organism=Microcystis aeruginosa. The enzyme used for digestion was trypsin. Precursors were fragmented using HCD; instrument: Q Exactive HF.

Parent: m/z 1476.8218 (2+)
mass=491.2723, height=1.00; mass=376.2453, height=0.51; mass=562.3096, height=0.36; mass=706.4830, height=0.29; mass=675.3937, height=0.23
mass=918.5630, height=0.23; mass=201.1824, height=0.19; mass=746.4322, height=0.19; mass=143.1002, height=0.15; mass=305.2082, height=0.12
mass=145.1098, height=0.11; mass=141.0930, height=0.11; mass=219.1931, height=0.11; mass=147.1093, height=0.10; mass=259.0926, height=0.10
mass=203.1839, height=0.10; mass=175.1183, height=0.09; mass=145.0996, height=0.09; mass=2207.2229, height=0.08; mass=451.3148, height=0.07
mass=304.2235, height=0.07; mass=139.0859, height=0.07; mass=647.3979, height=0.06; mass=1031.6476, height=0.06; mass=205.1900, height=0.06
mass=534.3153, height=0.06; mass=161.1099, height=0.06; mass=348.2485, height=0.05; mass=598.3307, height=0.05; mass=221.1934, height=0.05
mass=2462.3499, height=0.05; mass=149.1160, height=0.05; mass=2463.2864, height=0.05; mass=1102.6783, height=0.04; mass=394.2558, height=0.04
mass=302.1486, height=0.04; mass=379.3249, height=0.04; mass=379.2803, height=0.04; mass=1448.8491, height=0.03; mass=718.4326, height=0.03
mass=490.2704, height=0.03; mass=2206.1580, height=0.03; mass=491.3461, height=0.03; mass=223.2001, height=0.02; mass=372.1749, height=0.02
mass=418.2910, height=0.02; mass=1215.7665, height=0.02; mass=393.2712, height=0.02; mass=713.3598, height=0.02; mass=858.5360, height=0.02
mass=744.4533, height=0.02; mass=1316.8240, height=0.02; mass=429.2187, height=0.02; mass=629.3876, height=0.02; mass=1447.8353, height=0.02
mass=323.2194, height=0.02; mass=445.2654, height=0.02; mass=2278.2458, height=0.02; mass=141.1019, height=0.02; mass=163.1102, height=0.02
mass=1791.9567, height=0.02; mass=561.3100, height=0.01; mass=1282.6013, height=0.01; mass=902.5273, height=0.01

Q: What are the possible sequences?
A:
1. (itraq8)-AN(deam)AIAPGFIN(deam)TEMTLAIPDK(itraq8)VR	0.90
2. (itraq8)-AN(deam)AIAPGFINTEMTLAIPDK(itraq8)VR via the M+1 peak	0.10
A deamidated peptide is hard to tell from a heavier isotope of the unmodified one.

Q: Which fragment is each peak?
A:
mz,ion
175.1183,y1 +R
706.4830,y3 +K(itraq8)V
918.5630,y5 +PD
1031.6476,y6 +I
1102.6783,y7 +A
1215.7665,y8 +L
1316.8240,y9 +T
1447.8353,y10 +M
2278.2458,y18
2462.3499,y20 +AI
376.2453,b1 +(itraq8)-A
491.2723,b2 +N(deam)
562.3096,b3 +A
675.3937,b4 +I
746.4322,b5 +A
348.2485,a1
534.3153,a3
647.3979,a4
718.4326,a5
302.1486,PGF internal
744.4533,PDK(itraq8)V internal
305.2082,tag ion
1448.8491,y10 M+1

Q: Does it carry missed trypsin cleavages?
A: The count is 1, after K20.

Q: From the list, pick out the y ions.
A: y1, y3, y5, y6, y7, y8, y9, y10, y18 and y20.

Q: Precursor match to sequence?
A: The computed m/z is 1476.8199; the error is therefore +1.3 ppm.